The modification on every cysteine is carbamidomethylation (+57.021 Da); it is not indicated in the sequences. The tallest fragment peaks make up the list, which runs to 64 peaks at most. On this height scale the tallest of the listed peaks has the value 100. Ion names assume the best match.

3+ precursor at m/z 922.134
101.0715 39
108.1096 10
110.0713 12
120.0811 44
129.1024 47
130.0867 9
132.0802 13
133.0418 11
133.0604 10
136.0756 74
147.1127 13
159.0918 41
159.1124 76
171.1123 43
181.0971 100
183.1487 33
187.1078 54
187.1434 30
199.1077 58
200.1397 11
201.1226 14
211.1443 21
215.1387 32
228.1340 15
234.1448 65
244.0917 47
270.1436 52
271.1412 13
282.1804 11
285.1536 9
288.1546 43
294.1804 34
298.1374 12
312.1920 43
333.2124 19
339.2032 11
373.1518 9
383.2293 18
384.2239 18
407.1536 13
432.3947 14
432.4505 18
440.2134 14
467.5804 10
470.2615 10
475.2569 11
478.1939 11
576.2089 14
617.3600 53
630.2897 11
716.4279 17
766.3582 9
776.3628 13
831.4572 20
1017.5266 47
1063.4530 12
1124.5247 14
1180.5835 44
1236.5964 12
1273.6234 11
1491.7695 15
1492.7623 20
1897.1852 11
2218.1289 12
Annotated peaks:
- 147.11: y1 +K
- 234.14: y2 +S
- 333.21: y3 +V
- 617.36: y6 +GNL
- 716.43: y7 +V
- 831.46: y8 +D
- 1017.53: y9 +W
- 1180.58: y10 +Y
- 1491.77: y13 +PTL
- 187.11: b2 +SV
- 288.15: b3 +T
- 1063.45: b11
- 1273.62: b13 +PL
- 129.10: y1-H2O
- 130.09: y1-NH3
- 215.14: y4-NH3 2+
- 270.14: b3-H2O
- 383.23: b4-H2O
- 470.26: b5-H2O
- 630.29: b6-H2O
- 159.11: a2
- 171.11: int(PT-CO)
- 181.10: int(PT-H2O)
- 183.15: int(PL-CO)
- 199.11: int(PT)
- 200.14: int(NL-CO)
- 201.12: int(VT)
- 211.14: int(PL)
- 228.13: int(NL)
- 271.14: int(VGN)
- 285.15: int(GNL)
- 294.18: int(LPT-H2O)
- 312.19: int(LPT)
- 384.22: int(VGNL)
- 475.26: int(PTLY)
- 776.36: int(PTLYWD)
- 133.04: Imm-C(cam)
- 136.08: Imm-Y
- 159.09: Imm-W
- 1492.76: y13 13C
Possible peptides:
- SVTLSCSVGGDPLPTLYWDVGNLVSK (confidence 0.90)
Mods: only the fixed ones | Theoretical neutral mass: 2763.3789 Da | Share of listed intensity explained: 76% | Bonds covered: 12 of 25 | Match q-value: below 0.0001 | Source protein: BDNF/NT-3 growth factors receptor (Ntrk2, P15209) | Organism: Mus musculus | Neutral mass: 2763.380 Da | Residues whose order the peaks leave open: S1-V2, L4-D11, P12-L13, P14-L16, G21-L23

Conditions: Sampled organism(s): Mus musculus. Enzymatic digestion was performed using trypsin. Measured on Q Exactive.